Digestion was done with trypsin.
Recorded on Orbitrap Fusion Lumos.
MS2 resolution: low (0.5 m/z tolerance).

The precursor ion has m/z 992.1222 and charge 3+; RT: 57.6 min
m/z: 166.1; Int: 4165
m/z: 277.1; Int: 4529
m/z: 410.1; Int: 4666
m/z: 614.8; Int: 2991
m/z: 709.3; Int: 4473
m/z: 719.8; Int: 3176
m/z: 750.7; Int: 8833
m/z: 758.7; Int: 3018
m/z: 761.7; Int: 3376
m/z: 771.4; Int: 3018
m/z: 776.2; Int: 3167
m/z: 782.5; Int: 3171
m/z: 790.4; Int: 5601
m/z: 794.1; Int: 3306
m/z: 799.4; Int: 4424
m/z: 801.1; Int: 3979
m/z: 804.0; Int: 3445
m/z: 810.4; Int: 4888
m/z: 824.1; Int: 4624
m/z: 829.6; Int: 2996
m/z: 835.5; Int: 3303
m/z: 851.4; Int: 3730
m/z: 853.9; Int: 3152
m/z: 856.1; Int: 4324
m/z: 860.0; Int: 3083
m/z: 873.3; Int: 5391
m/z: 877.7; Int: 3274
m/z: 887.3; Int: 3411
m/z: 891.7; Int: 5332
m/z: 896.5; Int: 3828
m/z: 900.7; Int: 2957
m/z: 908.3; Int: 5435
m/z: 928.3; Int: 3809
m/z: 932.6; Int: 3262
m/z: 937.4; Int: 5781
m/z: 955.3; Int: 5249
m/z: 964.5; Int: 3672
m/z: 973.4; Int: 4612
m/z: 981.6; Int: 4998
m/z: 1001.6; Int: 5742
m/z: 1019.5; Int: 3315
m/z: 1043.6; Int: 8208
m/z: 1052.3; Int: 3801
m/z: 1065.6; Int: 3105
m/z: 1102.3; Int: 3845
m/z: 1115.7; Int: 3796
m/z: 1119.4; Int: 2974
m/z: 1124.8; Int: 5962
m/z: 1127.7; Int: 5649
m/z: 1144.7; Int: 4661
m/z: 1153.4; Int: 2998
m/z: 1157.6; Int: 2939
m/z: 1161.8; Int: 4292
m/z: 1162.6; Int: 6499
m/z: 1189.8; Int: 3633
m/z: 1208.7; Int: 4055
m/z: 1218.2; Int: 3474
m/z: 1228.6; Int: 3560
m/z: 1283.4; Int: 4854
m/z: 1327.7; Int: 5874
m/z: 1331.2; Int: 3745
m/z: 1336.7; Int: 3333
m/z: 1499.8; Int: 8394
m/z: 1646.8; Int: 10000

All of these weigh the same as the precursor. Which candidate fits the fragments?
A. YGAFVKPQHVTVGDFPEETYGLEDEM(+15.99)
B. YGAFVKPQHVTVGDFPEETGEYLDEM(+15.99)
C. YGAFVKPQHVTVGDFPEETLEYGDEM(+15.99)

Choice A, YGAFVKPQHVTVGDFPEETYGLEDEM(+15.99). Matches (b and y ions) = 20 for A, 18 for B and 17 for C.

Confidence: secure
Interpreted peaks:
* 1646.8 = b15
* 750.7 = b14^2
* 1499.8 = b14
* 1327.7 = b12
* 937.4 = b17^2 or b25^3
* 1001.6 = b18^2
* 1127.7 = b10
* 1283.4 = b23^2
* 410.1 = y3
* 824.1 = b15^2
* 973.4 = y8
* 709.3 = y6
* 856.1 = b23^3
* 166.1 = y1
* 1052.3 = b19^2
* 1228.6 = b11
* 1153.4 = b21-H2O^2 or b21-NH3^2
* 614.8 = b11^2